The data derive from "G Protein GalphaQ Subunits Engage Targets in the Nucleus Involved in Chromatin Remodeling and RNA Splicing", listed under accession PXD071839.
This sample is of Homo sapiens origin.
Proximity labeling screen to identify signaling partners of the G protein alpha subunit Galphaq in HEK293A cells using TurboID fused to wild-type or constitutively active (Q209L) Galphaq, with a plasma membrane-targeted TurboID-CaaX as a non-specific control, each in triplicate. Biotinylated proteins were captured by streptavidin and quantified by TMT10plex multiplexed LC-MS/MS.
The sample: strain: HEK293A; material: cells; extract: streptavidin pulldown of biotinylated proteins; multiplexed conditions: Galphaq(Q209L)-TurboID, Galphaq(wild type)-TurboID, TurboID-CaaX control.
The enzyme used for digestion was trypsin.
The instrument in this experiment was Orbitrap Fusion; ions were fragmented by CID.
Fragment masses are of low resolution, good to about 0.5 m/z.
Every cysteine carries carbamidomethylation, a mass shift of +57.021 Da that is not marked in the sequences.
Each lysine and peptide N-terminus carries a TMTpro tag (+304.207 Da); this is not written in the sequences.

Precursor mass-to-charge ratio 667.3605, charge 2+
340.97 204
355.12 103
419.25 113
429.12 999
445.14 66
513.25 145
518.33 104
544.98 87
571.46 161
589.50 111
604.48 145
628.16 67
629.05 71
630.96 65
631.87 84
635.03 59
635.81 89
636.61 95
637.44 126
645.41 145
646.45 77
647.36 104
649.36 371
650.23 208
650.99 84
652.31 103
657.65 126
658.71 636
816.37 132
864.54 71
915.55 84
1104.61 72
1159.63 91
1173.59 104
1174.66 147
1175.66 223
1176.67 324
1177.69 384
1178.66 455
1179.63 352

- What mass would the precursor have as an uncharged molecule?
  With 1.00728 as the proton mass, (m/z − 1.00728) × 2 = 1332.706 Da.

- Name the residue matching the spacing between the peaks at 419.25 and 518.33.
  Gap: 99.08 | Match: valine (V) | Residue mass: 99.07

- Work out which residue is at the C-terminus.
  That is arginine (R).

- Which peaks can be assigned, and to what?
  571.46,y5
816.37,y8
915.55,y9
419.25,b1
518.33,b2
864.54,b6
544.98,b8^2
1159.63,b9
658.71,precursor-H2O^2

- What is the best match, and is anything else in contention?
  NVSSATHSAR (0.99)

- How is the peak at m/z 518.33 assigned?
  m/z 518.33 corresponds to b2, i.e. the first 2 residues (NV), charge 1+.